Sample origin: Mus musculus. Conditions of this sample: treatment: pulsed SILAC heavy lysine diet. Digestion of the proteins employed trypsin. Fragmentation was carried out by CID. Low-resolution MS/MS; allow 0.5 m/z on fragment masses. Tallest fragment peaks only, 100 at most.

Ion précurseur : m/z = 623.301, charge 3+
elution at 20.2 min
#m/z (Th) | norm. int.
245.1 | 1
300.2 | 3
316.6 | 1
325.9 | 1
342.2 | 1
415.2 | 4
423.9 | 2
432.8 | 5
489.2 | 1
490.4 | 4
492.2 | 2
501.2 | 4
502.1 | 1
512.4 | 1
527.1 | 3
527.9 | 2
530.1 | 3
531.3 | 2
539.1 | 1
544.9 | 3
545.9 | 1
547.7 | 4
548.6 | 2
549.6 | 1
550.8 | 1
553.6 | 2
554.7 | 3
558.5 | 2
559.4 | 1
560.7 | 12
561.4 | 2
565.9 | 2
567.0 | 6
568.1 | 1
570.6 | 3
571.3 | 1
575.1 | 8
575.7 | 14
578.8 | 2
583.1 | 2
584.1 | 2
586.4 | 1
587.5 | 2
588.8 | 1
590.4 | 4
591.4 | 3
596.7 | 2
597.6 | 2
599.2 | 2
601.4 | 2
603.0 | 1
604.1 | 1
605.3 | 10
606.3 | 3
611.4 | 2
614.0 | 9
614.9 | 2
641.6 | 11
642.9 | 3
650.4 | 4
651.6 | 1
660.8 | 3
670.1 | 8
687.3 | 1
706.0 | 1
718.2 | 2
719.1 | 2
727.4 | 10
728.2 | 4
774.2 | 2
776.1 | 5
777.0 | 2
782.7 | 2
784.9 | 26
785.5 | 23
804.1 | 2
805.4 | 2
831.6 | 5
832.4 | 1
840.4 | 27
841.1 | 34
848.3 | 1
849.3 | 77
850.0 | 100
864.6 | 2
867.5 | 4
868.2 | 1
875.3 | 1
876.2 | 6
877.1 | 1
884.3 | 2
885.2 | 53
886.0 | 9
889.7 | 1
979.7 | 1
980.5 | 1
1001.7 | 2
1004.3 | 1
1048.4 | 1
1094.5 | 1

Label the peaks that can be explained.
650.4	y5
432.8	y7++
490.4	y8++
547.7	y9++
605.3	y10++
670.1	y11++
784.9	y13++
849.3	y14++
885.2	y15++
300.2	b3
840.4	y14-H2O++
560.7	y14-H2O+++
727.4	b13++ or y12++
651.6	y5 13C

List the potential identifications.
VAEDDEDDDVDTK[Label:13C(6)]K[Label:13C(6)]QK[Label:13C(6)]
Estimated probability: 99%
Could also be: none

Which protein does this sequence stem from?
Prothymosin alpha (Ptma, P26350), residues 91 to 106 (not unique: other genes encoding it, 1).

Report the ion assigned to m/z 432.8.
mz=432.8; ion=y7++; description=the last 7 residues (VDTKKQK), charge 2+

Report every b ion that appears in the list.
b3.